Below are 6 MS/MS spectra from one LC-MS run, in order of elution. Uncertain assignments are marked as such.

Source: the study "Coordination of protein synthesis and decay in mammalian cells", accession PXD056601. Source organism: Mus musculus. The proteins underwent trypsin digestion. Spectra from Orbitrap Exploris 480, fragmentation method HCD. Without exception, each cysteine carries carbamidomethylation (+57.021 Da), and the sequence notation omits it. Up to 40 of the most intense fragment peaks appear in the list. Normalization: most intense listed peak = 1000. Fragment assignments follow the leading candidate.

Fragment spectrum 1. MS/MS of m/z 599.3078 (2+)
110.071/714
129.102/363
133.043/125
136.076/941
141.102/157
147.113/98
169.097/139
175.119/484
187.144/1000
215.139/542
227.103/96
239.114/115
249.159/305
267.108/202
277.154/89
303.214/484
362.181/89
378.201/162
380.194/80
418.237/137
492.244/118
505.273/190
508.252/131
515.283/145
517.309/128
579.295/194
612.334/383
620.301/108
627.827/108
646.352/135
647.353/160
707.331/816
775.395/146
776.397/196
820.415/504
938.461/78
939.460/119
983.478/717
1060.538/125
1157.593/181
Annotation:
imm Y	136.076
y(1)	175.119
a(2)	187.144
b(2)	215.139
internal LY-28	249.159
internal LY	277.154
y(2)	303.214
b(3)	378.201
y(3)	418.237
y(8)^2	492.244
y(4)	505.273
y(5)	620.301
y(6)	707.331
y(7)	820.415
y(8)	983.478
Assignment: TLYISDSDKR
Assignment confidence: high, 99%
PTMs: none
Intensity explained: 60%
Cleavages seen: 8 of 9
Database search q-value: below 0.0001
Protein: Recombining binding protein suppressor of hairless (Rbpj, P31266)
Protein positions: 153-162
Protein's organism: Mus musculus
Stretches of unproven order: T1-L2

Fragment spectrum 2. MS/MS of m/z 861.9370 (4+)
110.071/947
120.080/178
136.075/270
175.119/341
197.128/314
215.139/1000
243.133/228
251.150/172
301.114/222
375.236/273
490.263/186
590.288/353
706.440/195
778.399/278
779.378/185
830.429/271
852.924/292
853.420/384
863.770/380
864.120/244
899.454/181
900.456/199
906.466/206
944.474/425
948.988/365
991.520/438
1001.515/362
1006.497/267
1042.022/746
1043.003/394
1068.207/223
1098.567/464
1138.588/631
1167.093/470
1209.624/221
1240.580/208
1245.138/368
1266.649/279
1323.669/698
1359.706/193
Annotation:
imm H	110.071
imm F	120.080
y(1)	175.119
a(2)	215.139
b(2)	243.133
internal HI	251.150
y(5)	590.288
y(21)^3	778.399
y(23)^3	830.429
y(16)^2	899.454
y(25)^3	906.466
y(17)^2	948.988
y(18)^2	1006.497
y(19)^2	1042.022
y(30)^3	1068.207
y(20)^2	1098.567
y(21)^2	1167.093
y(23)^2	1245.138
Assignment: ELSNGNLEVGVHIADVSHFIRPGNALDQESAR
Assignment confidence: fairly high, 90%
PTMs: none
Intensity explained: 50%
Cleavages seen: 11 of 31
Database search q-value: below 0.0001
Protein: Exosome complex exonuclease RRP44 (Dis3, Q9CSH3)
Protein positions: 494-525
Protein's organism: Mus musculus
Stretches of unproven order: E1-L2, S3-L7, E8-V9, G10-V11, S17-D27, Q28-A31

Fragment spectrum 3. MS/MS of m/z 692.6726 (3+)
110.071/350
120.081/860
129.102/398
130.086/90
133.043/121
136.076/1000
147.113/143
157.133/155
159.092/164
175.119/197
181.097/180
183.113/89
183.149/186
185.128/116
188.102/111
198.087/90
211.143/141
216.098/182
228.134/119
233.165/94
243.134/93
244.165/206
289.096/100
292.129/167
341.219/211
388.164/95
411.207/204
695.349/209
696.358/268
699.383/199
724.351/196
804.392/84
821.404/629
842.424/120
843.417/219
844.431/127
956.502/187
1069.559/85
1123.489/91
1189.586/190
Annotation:
imm H	110.071
imm F	120.081
y(1)-18	129.102
y(1)-17	130.086
imm C(cam)	133.043
y(1)	147.113
a(2)	157.133
imm W	159.092
b(2)	185.128
y(9)	1069.559
Assignment: LAFSCIWEMNHNAEILK
Assignment confidence: low, 60%

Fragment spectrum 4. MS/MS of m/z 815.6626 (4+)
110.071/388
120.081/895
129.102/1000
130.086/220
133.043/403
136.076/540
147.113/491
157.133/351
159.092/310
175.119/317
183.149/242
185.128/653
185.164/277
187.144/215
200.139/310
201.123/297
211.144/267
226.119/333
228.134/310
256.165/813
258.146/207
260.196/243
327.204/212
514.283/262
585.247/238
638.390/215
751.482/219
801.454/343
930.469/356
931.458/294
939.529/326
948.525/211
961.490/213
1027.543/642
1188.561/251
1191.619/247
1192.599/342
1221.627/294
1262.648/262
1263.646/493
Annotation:
imm H	110.071
imm F	120.081
y(1)-18	129.102
y(1)-17	130.086
imm C(cam)	133.043
y(1)	147.113
b(2)	200.139
internal LGS	258.146
y(2)	260.196
y(9)^2	514.283
b(6)	638.390
b(7)	751.482
y(7)	801.454
y(9)	1027.543
Assignment: KADLPLLTSTLLGSHMFSCCPEGQQLDIK
Assignment confidence: fairly high, 90%
PTMs: only the fixed ones
Intensity explained: 40%
Cleavages seen: 7 of 28
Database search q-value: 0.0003
Protein: Eukaryotic translation initiation factor 2D (Eif2d, Q61211)
Protein positions: 269-297
Protein's organism: Mus musculus
Stretches of unproven order: K1-A2, D3-L6, T8-C20, P21-E22, G23-D27

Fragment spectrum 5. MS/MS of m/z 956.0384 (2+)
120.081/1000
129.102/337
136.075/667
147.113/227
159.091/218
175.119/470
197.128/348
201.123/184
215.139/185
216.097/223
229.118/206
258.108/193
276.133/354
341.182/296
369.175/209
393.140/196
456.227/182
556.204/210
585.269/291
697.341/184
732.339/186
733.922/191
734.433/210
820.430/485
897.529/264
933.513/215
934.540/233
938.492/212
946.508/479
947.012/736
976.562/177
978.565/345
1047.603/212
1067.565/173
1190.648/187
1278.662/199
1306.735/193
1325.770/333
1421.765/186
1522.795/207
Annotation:
imm W	159.091
y(1)	175.119
b(2)	258.108
y(13)-17^2	733.922
b(11)-18	1190.648
y(11)	1325.770
Assignment: QEGLSAPLLWLQSSLIR
Assignment confidence: low, 45%

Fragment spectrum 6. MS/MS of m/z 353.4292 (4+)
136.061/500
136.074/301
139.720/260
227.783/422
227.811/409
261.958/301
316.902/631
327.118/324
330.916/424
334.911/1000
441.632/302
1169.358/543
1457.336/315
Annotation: -
Assignment: NGVEIEMSEKFK
Assignment confidence: low, 60%